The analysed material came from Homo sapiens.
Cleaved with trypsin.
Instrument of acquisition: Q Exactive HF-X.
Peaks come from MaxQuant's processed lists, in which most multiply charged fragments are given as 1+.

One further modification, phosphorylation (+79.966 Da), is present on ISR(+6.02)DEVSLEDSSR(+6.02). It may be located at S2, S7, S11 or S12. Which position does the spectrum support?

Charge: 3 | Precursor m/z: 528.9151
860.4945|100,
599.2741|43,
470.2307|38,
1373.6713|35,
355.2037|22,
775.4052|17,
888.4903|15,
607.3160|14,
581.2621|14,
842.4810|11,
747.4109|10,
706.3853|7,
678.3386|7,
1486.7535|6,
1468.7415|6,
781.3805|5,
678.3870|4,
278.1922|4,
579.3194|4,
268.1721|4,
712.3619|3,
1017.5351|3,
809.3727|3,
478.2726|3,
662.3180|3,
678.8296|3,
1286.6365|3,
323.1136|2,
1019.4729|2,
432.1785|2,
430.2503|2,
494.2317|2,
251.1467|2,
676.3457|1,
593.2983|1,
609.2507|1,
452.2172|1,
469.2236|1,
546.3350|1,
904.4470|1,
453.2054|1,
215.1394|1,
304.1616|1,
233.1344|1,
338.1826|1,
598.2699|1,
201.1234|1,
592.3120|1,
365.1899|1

Position of the modification: S7. Written out: ISR(+6.02)DEVS(+79.97)LEDSSR(+6.02). Ion(s) y(3) at 355.2037, y(4) at 470.2307 and y(5) at 599.2741: match for S7, no match for S11. When tested against b(4) at 478.2726, b(5) at 607.3160 and b(6) at 706.3853, the placement at S7 holds and the placement at S2 does not. Modification at S7 explains y(3) at 355.2037, y(4) at 470.2307 and y(5) at 599.2741; modification at S12 does not.

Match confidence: almost certain, 99%
Interpreted peaks:
* 268.17 = y(2)
* 355.20 = y(3)
* 470.23 = y(4)
* 599.27 = y(5)
* 712.36 = y(6)
* 201.12 = b(2)
* 478.27 = b(4)
* 607.32 = b(5)
* 304.16 = b(5)(2+)
* 706.39 = b(6)
* 251.15 = y(2)-17
* 452.22 = y(4)-18
* 453.21 = y(4)-17
* 581.26 = y(5)-18
* 781.38 = y(7)-98
* 1286.64 = y(11)-98
* 1373.67 = y(12)-98
* 775.41 = b(7)-98
* 888.49 = b(8)-98
* 1017.54 = b(9)-98
* 579.32 = a(5)
* 678.39 = a(6)
* 365.19 = internal SR(+6.02)D
* 494.23 = internal SR(+6.02)DE